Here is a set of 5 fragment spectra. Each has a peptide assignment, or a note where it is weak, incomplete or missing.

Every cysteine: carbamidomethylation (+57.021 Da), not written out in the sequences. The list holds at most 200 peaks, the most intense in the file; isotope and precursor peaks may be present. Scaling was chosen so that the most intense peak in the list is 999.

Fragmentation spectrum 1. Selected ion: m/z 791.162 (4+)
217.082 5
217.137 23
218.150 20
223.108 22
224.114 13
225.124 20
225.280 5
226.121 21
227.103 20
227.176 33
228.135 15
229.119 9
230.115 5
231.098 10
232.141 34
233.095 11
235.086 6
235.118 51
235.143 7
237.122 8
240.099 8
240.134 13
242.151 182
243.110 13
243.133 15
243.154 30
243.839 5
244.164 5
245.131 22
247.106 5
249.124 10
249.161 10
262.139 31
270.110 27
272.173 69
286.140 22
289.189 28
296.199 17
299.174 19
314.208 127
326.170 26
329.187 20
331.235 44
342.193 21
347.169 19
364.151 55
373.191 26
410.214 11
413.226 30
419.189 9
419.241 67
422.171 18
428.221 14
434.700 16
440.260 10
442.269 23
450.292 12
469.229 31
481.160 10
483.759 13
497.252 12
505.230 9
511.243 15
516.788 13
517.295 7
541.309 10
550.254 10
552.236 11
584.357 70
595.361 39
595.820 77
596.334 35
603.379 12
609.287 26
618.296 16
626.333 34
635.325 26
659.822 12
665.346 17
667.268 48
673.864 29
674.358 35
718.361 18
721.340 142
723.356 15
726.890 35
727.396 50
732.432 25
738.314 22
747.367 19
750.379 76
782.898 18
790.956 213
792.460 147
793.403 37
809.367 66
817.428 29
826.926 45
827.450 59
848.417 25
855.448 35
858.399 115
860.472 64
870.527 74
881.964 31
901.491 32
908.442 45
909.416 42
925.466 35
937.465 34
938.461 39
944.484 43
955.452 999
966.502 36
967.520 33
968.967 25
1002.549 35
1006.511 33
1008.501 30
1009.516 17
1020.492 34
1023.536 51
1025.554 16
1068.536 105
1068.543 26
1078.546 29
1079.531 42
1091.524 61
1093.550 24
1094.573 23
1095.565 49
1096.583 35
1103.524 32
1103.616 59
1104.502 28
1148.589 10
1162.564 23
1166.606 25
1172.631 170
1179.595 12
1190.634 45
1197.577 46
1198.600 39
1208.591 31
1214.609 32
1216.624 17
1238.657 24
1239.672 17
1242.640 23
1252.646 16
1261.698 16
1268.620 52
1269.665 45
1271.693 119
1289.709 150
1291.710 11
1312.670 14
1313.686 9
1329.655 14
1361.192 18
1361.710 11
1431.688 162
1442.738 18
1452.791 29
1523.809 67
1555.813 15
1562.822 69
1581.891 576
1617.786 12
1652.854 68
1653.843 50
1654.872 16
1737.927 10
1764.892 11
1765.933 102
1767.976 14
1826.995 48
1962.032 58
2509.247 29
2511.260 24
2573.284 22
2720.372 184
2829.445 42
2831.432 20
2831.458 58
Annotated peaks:
  218.150 y2 +AK
  289.189 y3 +A
  721.340 y7
  858.399 y8 +H
  955.452 y9 +P
  1068.536 y10 +I
  1197.577 y11 +E
  1268.620 y12 +A
  1431.688 y13 +Y
  1617.786 y15 +SV
  2720.372 y25
  314.208 b3 +SLL
  442.269 b4 +Q
  469.229 y9-H2O(2+)
  2831.432 y26-NH3
  296.199 b3-H2O
  364.151 internal YAE
  595.361 internal PIIDR
  667.268 internal PHSTED
Ranked matches:
1) SLLQPIIDRPGPWASVYAEIPHSTEDAAK, strong
Mods: none
Cleavages seen: 12 of 28
From protein: Peptide chain release factor 1 (SRIMR7_36285, A0ABY3ZBE1)

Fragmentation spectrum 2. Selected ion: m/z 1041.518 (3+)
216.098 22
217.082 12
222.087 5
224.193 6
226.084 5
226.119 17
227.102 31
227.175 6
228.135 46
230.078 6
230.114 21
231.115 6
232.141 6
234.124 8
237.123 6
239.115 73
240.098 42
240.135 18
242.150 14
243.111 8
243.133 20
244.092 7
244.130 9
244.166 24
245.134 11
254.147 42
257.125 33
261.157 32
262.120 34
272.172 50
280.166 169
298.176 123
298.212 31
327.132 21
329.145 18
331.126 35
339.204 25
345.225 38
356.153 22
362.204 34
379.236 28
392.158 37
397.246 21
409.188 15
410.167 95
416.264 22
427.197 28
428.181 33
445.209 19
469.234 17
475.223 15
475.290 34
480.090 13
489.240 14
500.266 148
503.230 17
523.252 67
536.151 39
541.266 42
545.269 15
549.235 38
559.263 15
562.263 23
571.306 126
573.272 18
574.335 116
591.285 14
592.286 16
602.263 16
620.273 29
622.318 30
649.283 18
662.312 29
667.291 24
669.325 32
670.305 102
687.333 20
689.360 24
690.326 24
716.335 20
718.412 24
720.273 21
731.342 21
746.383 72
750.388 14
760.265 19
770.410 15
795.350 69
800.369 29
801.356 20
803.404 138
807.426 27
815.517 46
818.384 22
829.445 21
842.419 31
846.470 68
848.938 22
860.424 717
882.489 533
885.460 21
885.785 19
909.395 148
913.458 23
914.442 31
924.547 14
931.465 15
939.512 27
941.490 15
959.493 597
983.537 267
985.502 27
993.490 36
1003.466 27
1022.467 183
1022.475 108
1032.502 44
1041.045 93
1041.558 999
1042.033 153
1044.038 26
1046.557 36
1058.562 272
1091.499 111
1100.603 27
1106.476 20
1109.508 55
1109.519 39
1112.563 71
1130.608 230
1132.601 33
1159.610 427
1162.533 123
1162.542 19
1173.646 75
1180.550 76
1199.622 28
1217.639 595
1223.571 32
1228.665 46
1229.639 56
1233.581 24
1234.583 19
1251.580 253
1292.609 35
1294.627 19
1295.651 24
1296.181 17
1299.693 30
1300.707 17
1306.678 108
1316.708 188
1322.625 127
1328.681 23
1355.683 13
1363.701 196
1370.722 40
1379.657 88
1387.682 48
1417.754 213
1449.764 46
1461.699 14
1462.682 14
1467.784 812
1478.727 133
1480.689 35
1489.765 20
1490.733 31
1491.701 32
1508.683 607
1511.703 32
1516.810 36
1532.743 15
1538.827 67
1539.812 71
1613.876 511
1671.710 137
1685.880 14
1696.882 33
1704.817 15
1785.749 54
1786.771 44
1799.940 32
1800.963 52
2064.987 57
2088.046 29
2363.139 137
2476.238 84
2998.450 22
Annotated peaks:
  272.172 y2 +PR
  500.266 y4 +PM
  571.306 y5 +A
  882.489 y8 +PTL
  983.537 y9 +T
  1130.608 y10 +F
  1217.639 y11 +S
  1316.708 y12 +V
  1417.754 y13 +T
  1613.876 y15 +PV
  1799.940 y17 +GE
  239.115 b2 +HT
  667.291 b6
  795.350 b7 +Q
  909.395 b8 +N
  1022.475 b9 +L
  1109.508 b10 +S
  1180.550 b11 +A
  1251.580 b12 +A
  1322.625 b13 +A
  690.326 b14(2+) +G
  1508.683 b15 +E
  1704.817 b17 +PV
  1199.622 y11-H2O
  649.283 b6-H2O
  503.230 b9-NH3(2+)
  1091.499 b10-H2O
  1162.533 b11-H2O
  1233.581 b12-H2O
  1294.627 a13
  1480.689 a15
  227.102 internal PE
  228.135 internal NL
  230.114 internal SAA
  243.111 internal QN
  280.166 internal PVT-H2O
  298.176 internal PVT
  329.145 internal AAGE
  397.246 internal PVTV
  231.115 internal SAA 13C
  1234.583 b12-H2O 13C
Ranked matches:
1) HTPEMAQNLSAAAGEPVTVSFTPTLAPMPR as its M+1 isotope, very strong
Mods: none
Cleavages seen: 20 of 29
From protein: N-acetyl-gamma-glutamyl-phosphate reductase (argC, A0ABY3ZA29)

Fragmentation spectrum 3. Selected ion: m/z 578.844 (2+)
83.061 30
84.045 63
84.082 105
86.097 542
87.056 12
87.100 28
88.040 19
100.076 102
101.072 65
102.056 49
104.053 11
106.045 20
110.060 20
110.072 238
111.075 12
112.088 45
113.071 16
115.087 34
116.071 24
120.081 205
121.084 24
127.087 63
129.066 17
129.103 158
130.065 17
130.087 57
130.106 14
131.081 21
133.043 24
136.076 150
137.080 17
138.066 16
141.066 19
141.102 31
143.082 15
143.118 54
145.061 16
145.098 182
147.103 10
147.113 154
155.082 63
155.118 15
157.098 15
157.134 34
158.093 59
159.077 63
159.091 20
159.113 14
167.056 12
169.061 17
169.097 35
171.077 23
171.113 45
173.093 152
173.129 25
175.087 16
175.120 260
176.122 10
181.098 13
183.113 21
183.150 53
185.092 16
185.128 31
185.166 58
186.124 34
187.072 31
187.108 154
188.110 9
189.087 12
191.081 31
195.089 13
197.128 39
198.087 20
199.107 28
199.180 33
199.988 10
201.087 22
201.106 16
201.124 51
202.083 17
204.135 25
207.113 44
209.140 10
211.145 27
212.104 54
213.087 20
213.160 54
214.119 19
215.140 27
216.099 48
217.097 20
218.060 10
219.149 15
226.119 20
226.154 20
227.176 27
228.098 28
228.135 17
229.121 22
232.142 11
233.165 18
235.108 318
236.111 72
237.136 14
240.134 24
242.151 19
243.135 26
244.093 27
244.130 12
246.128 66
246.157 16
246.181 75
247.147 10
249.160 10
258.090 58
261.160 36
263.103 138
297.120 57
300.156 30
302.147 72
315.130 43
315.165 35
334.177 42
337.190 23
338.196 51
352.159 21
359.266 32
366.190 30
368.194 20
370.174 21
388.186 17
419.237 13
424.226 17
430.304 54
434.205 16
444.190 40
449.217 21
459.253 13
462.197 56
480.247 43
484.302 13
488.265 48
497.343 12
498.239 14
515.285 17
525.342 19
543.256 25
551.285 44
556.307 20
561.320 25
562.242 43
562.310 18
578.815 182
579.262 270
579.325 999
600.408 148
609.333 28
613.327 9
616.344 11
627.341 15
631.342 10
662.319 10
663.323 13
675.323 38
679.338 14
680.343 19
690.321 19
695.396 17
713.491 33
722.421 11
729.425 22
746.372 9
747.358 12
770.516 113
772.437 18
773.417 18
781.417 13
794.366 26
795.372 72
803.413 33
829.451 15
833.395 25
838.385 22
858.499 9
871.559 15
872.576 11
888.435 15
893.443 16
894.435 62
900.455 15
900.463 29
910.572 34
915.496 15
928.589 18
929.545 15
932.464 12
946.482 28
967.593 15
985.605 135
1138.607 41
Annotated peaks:
  147.113 y1 +K
  204.135 y2 +G
  261.160 y3 +G
  600.408 y6 +LLL
  713.491 y7 +L
  770.516 y8 +G
  145.061 b2 +SG
  444.190 b5 +NQG
  129.103 y1-H2O
  130.087 y1-NH3
  186.124 y2-H2O
  187.108 y2-NH3
  244.130 y3-NH3
  84.045 Q-NH3 immonium
  84.082 K-NH3 immonium
  86.097 L/I immonium
  87.056 N immonium
  101.072 Q immonium
  87.100 L/I immonium 13C
  130.106 y1-H2O 13C
  188.110 y2-NH3 13C
Ranked matches:
1) SGNQGLLLLGGK, moderate

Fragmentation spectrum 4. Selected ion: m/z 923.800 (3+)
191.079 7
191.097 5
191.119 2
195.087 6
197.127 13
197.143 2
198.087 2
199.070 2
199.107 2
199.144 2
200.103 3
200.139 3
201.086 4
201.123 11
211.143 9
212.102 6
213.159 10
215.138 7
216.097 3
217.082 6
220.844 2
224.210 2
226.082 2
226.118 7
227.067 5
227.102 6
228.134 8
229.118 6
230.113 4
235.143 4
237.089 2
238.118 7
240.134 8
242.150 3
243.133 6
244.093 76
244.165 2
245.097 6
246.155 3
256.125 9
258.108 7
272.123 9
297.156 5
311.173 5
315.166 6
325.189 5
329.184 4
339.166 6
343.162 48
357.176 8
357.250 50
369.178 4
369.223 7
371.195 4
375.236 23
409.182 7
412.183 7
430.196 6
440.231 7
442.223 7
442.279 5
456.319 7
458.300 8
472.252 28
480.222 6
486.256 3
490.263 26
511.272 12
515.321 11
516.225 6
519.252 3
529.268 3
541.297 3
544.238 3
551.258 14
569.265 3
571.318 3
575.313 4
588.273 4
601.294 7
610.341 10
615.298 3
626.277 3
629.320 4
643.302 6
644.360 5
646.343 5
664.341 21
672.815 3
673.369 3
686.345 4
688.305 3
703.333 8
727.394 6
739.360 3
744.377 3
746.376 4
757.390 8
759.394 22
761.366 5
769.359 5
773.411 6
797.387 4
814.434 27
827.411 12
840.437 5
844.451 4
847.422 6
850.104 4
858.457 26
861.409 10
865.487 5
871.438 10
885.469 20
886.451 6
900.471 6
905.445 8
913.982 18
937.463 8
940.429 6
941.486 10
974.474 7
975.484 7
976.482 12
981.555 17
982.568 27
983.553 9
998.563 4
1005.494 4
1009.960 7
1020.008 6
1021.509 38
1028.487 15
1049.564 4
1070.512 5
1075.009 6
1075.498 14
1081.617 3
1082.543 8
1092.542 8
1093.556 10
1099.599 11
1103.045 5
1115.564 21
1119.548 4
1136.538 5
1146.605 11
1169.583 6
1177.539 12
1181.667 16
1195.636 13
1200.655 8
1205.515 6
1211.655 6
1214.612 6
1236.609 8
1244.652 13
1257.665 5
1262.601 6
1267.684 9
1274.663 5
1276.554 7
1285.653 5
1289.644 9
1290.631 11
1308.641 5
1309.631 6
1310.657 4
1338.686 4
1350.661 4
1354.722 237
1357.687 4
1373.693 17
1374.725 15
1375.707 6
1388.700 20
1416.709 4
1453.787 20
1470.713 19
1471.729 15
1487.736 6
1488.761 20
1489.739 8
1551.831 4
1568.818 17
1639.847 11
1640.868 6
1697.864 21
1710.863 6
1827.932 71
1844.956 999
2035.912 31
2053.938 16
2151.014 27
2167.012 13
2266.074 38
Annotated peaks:
  246.155 y2 +AR
  440.231 y4 +GH
  511.272 y5 +A
  610.341 y6 +V
  814.434 y8 +GF
  885.469 y9 +A
  998.563 y10 +L
  1099.599 y11 +T
  1200.655 y12 +T
  1257.665 y13 +G
  1354.722 y14 +P
  1453.787 y15 +V
  727.394 y15(2+)
  1568.818 y16 +D
  1639.847 y17 +A
  244.093 b2 +DQ
  343.162 b3 +V
  442.223 b4 +V
  529.268 b5 +S
  541.297 y11-H2O(2+)
  226.082 b2-H2O
  227.067 b2-NH3
  216.097 a2
  315.166 a3
  228.134 internal VAG
  242.150 internal LAG
  258.108 internal AAD
  357.176 internal AADV
  369.178 internal DVPG
  245.097 b2 13C
Ranked matches:
1) DQVVSGWNATAADVPGTTLAGFVAGHAR as its M+1 isotope, strong
Mods: none
Cleavages seen: 18 of 27
From protein: Tyrocidine synthase 3 (tycC6, A0ABY3ZDU9)

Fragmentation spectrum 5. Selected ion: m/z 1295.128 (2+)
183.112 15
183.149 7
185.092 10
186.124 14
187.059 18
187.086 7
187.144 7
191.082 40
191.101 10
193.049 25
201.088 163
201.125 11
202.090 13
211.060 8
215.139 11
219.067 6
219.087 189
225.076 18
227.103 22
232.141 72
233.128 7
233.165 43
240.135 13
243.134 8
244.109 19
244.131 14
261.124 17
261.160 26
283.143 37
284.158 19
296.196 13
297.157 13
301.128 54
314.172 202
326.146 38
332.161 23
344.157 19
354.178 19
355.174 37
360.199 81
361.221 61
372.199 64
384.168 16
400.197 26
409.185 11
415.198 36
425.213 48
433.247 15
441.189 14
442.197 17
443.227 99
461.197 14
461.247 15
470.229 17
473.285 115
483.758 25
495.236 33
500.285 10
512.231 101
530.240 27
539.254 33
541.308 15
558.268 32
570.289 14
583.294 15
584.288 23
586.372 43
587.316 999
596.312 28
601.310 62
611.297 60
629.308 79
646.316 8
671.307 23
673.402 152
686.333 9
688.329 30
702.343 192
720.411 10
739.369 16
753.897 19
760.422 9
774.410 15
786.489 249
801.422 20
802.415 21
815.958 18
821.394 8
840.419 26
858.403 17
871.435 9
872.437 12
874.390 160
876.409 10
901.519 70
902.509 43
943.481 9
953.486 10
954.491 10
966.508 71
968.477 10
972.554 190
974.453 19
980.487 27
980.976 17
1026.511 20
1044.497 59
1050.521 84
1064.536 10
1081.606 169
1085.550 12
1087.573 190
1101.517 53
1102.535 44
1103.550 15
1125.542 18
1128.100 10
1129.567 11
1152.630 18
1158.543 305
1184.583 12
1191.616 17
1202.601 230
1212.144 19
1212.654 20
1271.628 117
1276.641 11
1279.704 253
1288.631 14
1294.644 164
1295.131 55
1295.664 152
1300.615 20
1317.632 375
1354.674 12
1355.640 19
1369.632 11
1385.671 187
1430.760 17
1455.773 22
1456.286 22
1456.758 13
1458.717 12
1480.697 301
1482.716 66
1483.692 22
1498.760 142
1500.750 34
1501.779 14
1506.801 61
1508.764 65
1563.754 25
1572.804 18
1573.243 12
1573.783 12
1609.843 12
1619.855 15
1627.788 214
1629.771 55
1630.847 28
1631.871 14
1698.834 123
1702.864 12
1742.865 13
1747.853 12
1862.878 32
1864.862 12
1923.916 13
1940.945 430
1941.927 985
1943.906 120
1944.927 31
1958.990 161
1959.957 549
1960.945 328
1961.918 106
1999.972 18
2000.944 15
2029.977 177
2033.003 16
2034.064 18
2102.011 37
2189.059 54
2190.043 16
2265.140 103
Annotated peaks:
  361.221 y3 +SVR
  587.316 y5 +PE
  702.343 y6 +D
  874.390 y8 +GD
  1044.497 y10 +AV
  1101.517 y11 +G
  1158.543 y12 +G
  1271.628 y13 +L
  1385.671 y14 +N
  1498.760 y15 +L
  1627.788 y16 +E
  1698.834 y17 +A
  2029.977 y20 +APY
  244.109 b2 +WG
  301.128 b3 +G
  400.197 b4 +V
  558.268 b6 +SA
  629.308 b7 +A
  1202.601 b12
  2000.944 b21
  570.289 y5-NH3
  1940.945 y19-H2O
  1941.927 y19-NH3
  611.297 b7-H2O
  1184.583 b12-H2O
  601.310 a7
  201.088 internal AE
  215.139 internal EL-CO
  227.103 internal PE
  233.128 internal PY-CO
  240.135 internal AAP
  243.134 internal EL
  244.131 internal GVS
  261.124 internal PY
  314.172 internal AEL
  332.161 internal APY
  688.329 internal PYAELN
  202.090 internal AE 13C
Ranked matches:
1) WGGVSAAPYAELNLGGAVGDDPESVR as its M+2 isotope, very strong
Mods: none
Cleavages seen: 17 of 25
From protein: Purine nucleoside phosphorylase (yfiH, A0ABY3Z9S5)

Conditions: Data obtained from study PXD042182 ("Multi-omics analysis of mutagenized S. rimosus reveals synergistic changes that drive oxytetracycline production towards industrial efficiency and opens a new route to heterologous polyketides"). organism=Streptomyces rimosus subsp. rimosus. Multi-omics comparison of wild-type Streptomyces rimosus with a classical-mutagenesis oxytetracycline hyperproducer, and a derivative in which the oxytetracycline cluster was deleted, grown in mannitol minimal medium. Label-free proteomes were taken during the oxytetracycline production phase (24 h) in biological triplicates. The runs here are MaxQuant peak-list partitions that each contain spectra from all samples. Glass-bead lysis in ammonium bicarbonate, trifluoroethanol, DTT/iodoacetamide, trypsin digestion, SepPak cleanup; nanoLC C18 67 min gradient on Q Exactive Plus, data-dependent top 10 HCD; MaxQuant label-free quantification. The peptides result from digestion with trypsin. Multiply charged fragments may be listed at their singly charged m/z, since the data were charge-deconvoluted.